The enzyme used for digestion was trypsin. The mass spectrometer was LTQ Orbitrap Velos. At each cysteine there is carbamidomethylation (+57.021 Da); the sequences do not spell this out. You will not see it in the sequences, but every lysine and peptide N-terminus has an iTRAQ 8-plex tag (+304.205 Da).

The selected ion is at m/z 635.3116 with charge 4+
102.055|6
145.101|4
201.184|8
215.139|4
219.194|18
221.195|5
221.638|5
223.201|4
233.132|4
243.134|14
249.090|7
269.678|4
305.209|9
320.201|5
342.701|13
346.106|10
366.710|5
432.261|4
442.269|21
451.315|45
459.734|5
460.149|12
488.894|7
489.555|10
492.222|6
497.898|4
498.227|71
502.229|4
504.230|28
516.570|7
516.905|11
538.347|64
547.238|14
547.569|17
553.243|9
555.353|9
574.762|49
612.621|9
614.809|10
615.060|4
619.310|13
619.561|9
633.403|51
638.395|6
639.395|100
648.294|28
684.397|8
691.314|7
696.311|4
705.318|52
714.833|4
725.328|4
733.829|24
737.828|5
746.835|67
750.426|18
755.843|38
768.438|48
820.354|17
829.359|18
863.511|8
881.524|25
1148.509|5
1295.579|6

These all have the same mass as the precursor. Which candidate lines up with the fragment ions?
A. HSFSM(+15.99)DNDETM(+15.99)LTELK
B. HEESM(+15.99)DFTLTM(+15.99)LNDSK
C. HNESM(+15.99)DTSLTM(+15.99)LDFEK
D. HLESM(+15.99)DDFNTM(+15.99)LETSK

The peptide is HLESM(+15.99)DDFNTM(+15.99)LETSK (D). For the b and y ions, the match counts are 3 for A, 5 for B, 3 for C and 20 for D.

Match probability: 99%
Peaks accounted for:
102.055	E immonium
215.139	internal LE-CO
221.638	b1²⁺
243.134	internal LE
249.090	internal TM(+15.99)
269.678	y2²⁺
305.209	tag ion
320.201	y3²⁺
342.701	b3²⁺
432.261	y5-H2O²⁺
442.269	b1
451.315	y1
459.734	b5²⁺
538.347	y2
555.353	b2
574.762	b7²⁺
619.310	prec-CH4SO⁴⁺
619.561	prec-CH4SO⁴⁺ iso1
639.395	y3
648.294	b8²⁺
684.397	b3
696.311	b9-H2O²⁺
705.318	b9²⁺
746.835	b10-H2O²⁺
750.426	y4-H2O
755.843	b10²⁺
768.438	y4
820.354	b11-H2O²⁺
829.359	b11²⁺
863.511	y5-H2O
881.524	y5
1148.509	b7
1295.579	b8